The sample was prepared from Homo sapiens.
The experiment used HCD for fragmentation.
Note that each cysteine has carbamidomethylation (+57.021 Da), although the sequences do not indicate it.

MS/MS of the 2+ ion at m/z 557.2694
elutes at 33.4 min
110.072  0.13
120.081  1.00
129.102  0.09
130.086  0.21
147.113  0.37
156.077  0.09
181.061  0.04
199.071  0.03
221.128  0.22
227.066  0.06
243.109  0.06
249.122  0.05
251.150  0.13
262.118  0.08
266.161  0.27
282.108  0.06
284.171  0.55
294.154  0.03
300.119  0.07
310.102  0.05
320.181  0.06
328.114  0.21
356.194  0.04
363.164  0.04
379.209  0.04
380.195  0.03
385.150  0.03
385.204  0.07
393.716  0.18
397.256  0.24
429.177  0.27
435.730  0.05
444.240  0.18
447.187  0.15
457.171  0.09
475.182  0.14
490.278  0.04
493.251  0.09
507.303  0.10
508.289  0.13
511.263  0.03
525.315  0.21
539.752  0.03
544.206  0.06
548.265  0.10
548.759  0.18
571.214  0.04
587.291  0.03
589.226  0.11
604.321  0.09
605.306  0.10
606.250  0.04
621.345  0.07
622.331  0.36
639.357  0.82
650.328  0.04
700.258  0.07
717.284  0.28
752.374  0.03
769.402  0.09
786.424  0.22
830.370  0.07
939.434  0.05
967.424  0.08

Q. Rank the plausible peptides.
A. [Gln->pyro-Glu]-QDTFNQLHK
Confidence in the match: 99%

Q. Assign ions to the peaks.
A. 110.072 [immonium H]; 120.081 [immonium F]; 129.102 [y(1)-H2O+]; 130.086 [y(1)-NH3+]; 147.113 [y(1)+]; 199.071 [a(2)+]; 221.128 [TF-CO internal]; 227.066 [b(2)+]; 243.109 [NQ internal]; 249.122 [TF internal]; 251.150 [LH internal]; 262.118 [FN internal]; 266.161 [y(2)-H2O+]; 284.171 [y(2)+]; 300.119 [a(3)+]; 310.102 [b(3)-H2O+]; 320.181 [y(5)++]; 328.114 [b(3)+]; 356.194 [NQL internal]; 363.164 [TFN internal]; 379.209 [QLH internal]; 385.204 [y(6)-NH3++]; 393.716 [y(6)++]; 397.256 [y(3)+]; 435.730 [y(7)-NH3++]; 444.240 [y(7)++]; 447.187 [a(4)+]; 457.171 [b(4)-H2O+]; 475.182 [b(4)+]; 493.251 [NQLH internal]; 507.303 [y(4)-H2O+]; 508.289 [y(4)-NH3+]; 525.315 [y(4)+]; 548.265 [precursor-H2O++]; 548.759 [precursor-NH3++]; 571.214 [b(5)-H2O+]; 589.226 [b(5)+]; 622.331 [y(5)-NH3+]; 639.357 [y(5)+]; 700.258 [b(6)-NH3+]; 717.284 [b(6)+]; 769.402 [y(6)-NH3+]; 786.424 [y(6)+]; 830.370 [b(7)+]; 939.434 [a(8)+]; 967.424 [b(8)+]

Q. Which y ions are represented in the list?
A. y1, y2, y3, y4, y5, y6 and y7.

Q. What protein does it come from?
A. Beta-galactosidase-1-like protein 3 (GLB1L3, Q8NCI6), residues 282 to 290.